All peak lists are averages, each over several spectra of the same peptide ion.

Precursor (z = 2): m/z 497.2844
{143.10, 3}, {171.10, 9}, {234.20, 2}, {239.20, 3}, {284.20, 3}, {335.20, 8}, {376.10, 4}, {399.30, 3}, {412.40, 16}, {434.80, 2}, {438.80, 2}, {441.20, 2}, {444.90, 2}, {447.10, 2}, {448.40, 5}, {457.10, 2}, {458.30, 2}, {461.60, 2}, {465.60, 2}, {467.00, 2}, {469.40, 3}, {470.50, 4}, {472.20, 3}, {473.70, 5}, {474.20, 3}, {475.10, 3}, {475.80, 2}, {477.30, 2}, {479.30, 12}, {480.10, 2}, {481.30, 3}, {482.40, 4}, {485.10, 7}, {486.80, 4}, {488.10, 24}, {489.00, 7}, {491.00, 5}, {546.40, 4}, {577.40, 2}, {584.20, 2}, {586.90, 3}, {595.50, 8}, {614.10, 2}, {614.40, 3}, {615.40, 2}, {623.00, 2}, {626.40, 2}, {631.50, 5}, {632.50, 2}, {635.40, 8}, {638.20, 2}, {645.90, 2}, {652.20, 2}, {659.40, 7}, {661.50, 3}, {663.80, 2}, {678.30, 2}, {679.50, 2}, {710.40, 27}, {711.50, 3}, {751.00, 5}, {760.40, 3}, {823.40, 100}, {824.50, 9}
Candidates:
- AVIDFLTSK [99%]
Modified residues: none
Molecular formula: C46H76N10O14
Organism: Schizosaccharomyces pombe
Assigned peaks: 143.10 (a2) | 171.10 (b2) | 234.20 (y2) | 284.20 (b3) | 335.20 (y3) | 399.30 (b4) | 412.40 (y7++) | 448.40 (y4) | 488.10 (prec-H2O++) | 546.40 (b5) | 577.40 (y5-H2O) | 595.50 (y5) | 659.40 (b6) | 710.40 (y6) | 711.50 (y6 isotope) | 760.40 (b7) | 823.40 (y7) | 824.50 (y7 isotope)

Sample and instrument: Source species: Schizosaccharomyces pombe. The fragmentation method was CID. Fragment m/z values are accurate only to about 0.5.